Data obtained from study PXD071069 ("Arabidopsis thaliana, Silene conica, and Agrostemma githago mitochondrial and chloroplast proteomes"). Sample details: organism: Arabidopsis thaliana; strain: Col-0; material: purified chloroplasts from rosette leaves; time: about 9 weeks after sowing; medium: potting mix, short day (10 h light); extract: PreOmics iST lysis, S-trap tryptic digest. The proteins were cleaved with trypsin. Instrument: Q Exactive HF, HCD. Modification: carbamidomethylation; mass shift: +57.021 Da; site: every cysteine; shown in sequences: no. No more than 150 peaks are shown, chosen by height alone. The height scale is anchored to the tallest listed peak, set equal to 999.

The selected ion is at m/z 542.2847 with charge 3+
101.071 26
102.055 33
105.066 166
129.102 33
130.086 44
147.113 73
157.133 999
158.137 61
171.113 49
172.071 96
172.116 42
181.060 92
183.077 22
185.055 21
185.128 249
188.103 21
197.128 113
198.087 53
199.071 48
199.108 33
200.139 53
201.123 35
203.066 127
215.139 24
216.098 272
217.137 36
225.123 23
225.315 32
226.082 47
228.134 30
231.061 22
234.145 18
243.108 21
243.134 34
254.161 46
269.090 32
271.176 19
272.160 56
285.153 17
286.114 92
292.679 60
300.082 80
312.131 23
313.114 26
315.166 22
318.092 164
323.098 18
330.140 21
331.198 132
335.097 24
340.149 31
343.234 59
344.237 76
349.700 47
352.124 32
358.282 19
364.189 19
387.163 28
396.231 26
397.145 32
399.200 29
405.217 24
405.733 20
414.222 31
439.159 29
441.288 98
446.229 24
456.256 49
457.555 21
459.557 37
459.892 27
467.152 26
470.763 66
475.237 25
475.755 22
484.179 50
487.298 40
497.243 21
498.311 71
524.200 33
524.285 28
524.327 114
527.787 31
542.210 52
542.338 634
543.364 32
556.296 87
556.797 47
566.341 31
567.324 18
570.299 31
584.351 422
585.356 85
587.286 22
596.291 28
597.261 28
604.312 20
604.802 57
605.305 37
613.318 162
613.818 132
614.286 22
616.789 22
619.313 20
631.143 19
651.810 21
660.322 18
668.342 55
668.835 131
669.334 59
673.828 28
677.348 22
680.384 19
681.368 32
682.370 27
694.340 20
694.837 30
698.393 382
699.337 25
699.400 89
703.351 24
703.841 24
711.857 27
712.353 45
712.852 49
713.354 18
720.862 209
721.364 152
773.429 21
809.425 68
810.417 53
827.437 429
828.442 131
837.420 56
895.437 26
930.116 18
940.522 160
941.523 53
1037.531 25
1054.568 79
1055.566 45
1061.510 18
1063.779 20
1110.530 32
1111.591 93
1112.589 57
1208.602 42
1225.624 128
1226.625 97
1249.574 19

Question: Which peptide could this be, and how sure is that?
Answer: ALSQNGNIENPRPSK
ID confidence: firm

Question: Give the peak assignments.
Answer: 101.071 (imm. Q) | 102.055 (imm. E) | 129.102 (y1-H2O+) | 130.086 (y1-NH3+) | 147.113 (y1+) | 157.133 (a2+) | 158.137 (a2+ 13C) | 172.071 (NG internal) | 185.128 (b2+) | 188.103 (SQ-CO internal) | 198.087 (SQ-H2O internal) | 200.139 (NI-CO internal) | 201.123 (LS internal) | 215.139 (IE-CO internal) | 216.098 (SQ internal) | 225.123 (IE-H2O internal) | 228.134 (NI internal) | 234.145 (y2+) | 243.108 (QN internal) | 243.134 (IE internal) | 254.161 (PR internal) | 272.160 (b3+) | 285.153 (GNI internal) | 286.114 (NGN internal) | 292.679 (y5++) | 312.131 (SQN-H2O internal) | 330.140 (SQN internal) | 331.198 (y3+) | 349.700 (y6++) | 387.163 (SQNG internal) | 399.200 (NGNI internal) | 405.217 (y7-H2O++) | 414.222 (y7++) | 470.763 (y8++) | 487.298 (y4+) | 497.243 (ENPR internal) | 527.787 (y9++) | 556.296 (y10++) | 556.797 (y10++ 13C) | 566.341 (y5-H2O+) | 567.324 (y5-NH3+) | 584.351 (y5+) | 585.356 (y5+ 13C) | 604.312 (y11-H2O++) | 604.802 (y11-NH3++) | 605.305 (y11-NH3++ 13C) | 613.318 (y11++) | 613.818 (y11++ 13C) | 668.342 (y12-H2O++) | 668.835 (y12-NH3++) | 669.334 (y12-NH3++ 13C) | 677.348 (y12++) | 680.384 (y6-H2O+) | 681.368 (y6-NH3+) | 682.370 (y6-NH3+ 13C) | 698.393 (y6+) | 699.400 (y6+ 13C) | 711.857 (y13-H2O++) | 712.353 (y13-NH3++) | 712.852 (y13-NH3++ 13C) | 713.354 (y13-NH3++ 13C2) | 720.862 (y13++) | 721.364 (y13++ 13C) | 809.425 (y7-H2O+) | 810.417 (y7-NH3+) | 827.437 (y7+) | 828.442 (y7+ 13C) | 940.522 (y8+) | 941.523 (y8+ 13C) | 1037.531 (y9-NH3+) | 1054.568 (y9+) | 1055.566 (y9+ 13C) | 1111.591 (y10+) | 1112.589 (y10+ 13C) | 1208.602 (y11-NH3+) | 1225.624 (y11+) | 1226.625 (y11+ 13C)

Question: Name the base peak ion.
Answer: m/z 157.133 corresponds to a2+, i.e. the first 2 residues (AL), charge 1+, minus CO.

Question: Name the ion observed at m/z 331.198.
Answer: The ion y3+ gives the peak at m/z 331.198; it corresponds to the last 3 residues (PSK), charge 1+.